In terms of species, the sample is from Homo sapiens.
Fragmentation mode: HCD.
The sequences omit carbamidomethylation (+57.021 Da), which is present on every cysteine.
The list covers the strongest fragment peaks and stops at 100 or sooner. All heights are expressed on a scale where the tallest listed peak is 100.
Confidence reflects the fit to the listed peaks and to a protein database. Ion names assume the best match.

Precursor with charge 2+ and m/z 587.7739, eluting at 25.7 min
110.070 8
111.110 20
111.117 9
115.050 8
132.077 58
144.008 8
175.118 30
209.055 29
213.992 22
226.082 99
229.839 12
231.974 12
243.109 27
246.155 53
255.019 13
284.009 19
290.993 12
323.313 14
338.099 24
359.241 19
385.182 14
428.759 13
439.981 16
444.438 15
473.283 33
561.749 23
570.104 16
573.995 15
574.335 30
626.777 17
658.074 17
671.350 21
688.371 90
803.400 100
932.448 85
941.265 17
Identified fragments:
m/z 175.118: y1 +R
m/z 246.155: y2 +A
m/z 359.241: y3 +L
m/z 473.283: y4 +N
m/z 574.335: y5 +T
m/z 688.371: y6 +N
m/z 803.400: y7 +D
m/z 932.448: y8 +E
m/z 243.109: b2 +NQ
m/z 671.350: y6-NH3
m/z 226.082: b2-NH3
Suggested sequence: NQEDNTNLAR
ID confidence: 99%
PTMs: none
Bond coverage: 8 of 9
Protein: Protein arginine N-methyltransferase 5 (PRMT5, O14744)
Protein positions: 127-136
Observed mass: 1173.533 Da
Residues whose order the peaks leave open: N1-Q2